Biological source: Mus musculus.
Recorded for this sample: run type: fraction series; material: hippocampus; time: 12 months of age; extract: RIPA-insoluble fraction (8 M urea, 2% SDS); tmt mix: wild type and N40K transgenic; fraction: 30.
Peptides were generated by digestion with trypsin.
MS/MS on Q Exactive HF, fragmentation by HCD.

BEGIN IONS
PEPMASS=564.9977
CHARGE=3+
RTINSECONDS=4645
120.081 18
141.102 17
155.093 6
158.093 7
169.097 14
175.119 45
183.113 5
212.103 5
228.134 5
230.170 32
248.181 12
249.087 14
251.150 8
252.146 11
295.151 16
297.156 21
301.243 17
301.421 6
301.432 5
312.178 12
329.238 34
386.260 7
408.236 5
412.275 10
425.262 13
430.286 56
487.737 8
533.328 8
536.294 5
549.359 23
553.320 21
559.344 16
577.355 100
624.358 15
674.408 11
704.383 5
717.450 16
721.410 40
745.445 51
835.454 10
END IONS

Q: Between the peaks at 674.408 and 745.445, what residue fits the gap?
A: They sit 71.037 apart, and that matches alanine (A) (residue mass 71.037).

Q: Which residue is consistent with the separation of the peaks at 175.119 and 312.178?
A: Between the peaks lies a gap of 137.059, matching histidine (H), for which the residue mass is 137.059.

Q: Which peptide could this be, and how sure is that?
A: [+229.1629]-VTFPALNPAQLHR
Confidence in the match: 99%

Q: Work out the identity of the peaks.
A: 577.36: b_3, 430.29: b_2, 745.45: b_5, 175.12: y_1, 721.41: y_6, 329.24: b_1, 230.17: tag ion, 549.36: a_3, 297.16: internal PAQ, 553.32: y_4, 120.08: Imm-F, 141.10: internal PA-CO, 301.24: a_1, 559.34: b_3-H2O, 295.15: y_2-NH3, 717.45: a_5, 624.36: y_5, 169.10: internal PA, 425.26: y_3, 312.18: y_2, 674.41: b_4, 835.45: y_7, 412.28: b_2-H2O, 251.15: internal LH, 158.09: y_1-NH3, 212.10: internal NP, 408.24: y_3-NH3, 704.38: y_6-NH3, 536.29: y_4-NH3, 228.13: internal LN

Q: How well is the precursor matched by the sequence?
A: Using the theoretical m/z of 564.9964, one obtains an error of +2.3 ppm.

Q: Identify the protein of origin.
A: Ras-associating and dilute domain-containing protein (Radil, Q69Z89), residues 749 to 761.

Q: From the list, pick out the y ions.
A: y1, y2, y3, y4, y5, y6 and y7.

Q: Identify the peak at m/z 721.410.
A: The ion y_6 gives the peak at m/z 721.410; it corresponds to the last 6 residues (PAQLHR), charge 1+.